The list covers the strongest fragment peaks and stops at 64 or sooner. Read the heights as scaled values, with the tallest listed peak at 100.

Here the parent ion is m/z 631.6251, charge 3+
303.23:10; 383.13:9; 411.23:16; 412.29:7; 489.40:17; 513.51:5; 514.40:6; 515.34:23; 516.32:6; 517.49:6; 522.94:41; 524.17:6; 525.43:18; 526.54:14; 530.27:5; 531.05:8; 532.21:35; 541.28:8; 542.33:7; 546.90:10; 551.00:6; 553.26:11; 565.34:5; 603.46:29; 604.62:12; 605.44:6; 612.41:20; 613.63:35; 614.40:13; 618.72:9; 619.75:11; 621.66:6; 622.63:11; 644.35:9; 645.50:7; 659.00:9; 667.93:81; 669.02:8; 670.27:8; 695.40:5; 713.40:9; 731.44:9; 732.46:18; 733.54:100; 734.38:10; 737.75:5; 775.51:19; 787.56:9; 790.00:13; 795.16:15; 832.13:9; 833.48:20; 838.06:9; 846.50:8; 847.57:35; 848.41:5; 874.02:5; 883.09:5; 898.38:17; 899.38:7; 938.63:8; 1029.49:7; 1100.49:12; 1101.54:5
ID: QADLMELDMAMEPDRK (prob. 99%)
Mods: none
Molecular formula: C77H129N21O28S3
Monoisotopic mass: 1891.8478 Da
Precursor mass error: +3.0 ppm
Explained intensity: 48%
Bonds covered: 12 of 15
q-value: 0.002
Organism: Homo sapiens
Termini: one end was not made by the enzyme
Order not fixed by the main ion series: D8-M9, P13-D14, R15-K16
Fragment ions:
m/z 303.23: y2+ +RK
m/z 515.34: y4+ +PD
m/z 644.35: y5+ +E
m/z 775.51: y6+ +M
m/z 846.50: y7+ +A
m/z 546.90: y9++ +DM
m/z 603.46: y10++ +L
m/z 667.93: y11++ +E
m/z 733.54: y12++ +M
m/z 790.00: y13++ +L
m/z 847.57: y14++ +D
m/z 883.09: y15++ +A
m/z 411.23: b4-NH3+
m/z 541.28: b5-H2O+
m/z 670.27: b6-H2O+
m/z 898.38: b8-H2O+
m/z 1029.49: b9-H2O+
m/z 1100.49: b10-H2O+
m/z 489.40: y8++ or y12+++
m/z 516.32: y4+ isotope
m/z 1101.54: b10-H2O+ isotope

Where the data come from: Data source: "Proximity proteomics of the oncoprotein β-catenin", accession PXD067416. The material is from Homo sapiens. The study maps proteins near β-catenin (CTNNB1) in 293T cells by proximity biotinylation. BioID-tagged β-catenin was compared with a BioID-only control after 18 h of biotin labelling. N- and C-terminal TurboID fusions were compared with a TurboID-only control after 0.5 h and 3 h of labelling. Recorded for this sample: strain: HEK293T; material: cells, streptavidin pull-down of biotinylated proteins; genotype: BioID-CTNNB1 fusion, transient; treatment: biotin; dose: 50 µM biotin; time: 18 h biotin labelling; medium: DMEM with 10% fetal bovine serum. Digestion protease: trypsin. The peptide ions were fragmented by CID; the mass spectrometer was LTQ Orbitrap Velos. Expect fragment mass errors of up to 0.5 m/z.